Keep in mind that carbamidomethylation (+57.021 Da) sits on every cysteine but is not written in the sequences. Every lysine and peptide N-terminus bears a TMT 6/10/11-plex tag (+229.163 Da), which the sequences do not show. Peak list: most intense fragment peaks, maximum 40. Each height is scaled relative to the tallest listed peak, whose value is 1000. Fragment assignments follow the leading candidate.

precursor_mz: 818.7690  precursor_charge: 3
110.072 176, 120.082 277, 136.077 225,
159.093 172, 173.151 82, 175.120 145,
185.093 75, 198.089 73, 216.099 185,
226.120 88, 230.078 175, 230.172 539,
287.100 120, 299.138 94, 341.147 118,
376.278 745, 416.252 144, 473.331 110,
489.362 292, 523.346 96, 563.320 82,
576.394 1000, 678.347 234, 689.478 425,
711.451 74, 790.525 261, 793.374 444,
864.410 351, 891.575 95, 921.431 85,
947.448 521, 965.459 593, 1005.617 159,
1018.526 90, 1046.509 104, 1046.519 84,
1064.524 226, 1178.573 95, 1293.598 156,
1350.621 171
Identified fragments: 376.278 = y1 | 489.362 = y2 | 576.394 = y3 | 689.478 = y4 | 790.525 = y5 | 891.575 = y6 | 1005.617 = y7 | 416.252 = b1 | 563.320 = b2 | 678.347 = b3 | 793.374 = b4 | 864.410 = b5 | 965.459 = b6 | 1064.524 = b7 | 1178.573 = b8 | 1293.598 = b9 | 1350.621 = b10 | 947.448 = b6-H2O | 1046.519 = b7-H2O | 198.089 = internal NT-H2O | 216.099 = internal NT | 230.078 = internal ND | 287.100 = internal NDG | 120.082 = F immonium | 159.093 = W immonium | 230.172 = cleaved tag
Peptide matches:
  WFDDATVNDGVNTTISLK (prob. 0.99)
Mods: only the fixed ones; Chemical formula: C104[13C]8H174N24[15N]2O35; Calculated mass: 2453.2844 Da; Precursor mass error: +0.3 ppm; Share of listed intensity explained: 83%; Bonds covered: 17 of 17; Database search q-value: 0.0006

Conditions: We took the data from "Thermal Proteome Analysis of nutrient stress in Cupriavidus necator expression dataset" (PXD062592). The biological material was derived from Cupriavidus necator H16. The sample: strain: H16; material: cells. Proteins were cut into peptides with trypsin. Acquired on Q Exactive. Multiply charged fragments may be listed at their singly charged m/z, since the data were charge-deconvoluted.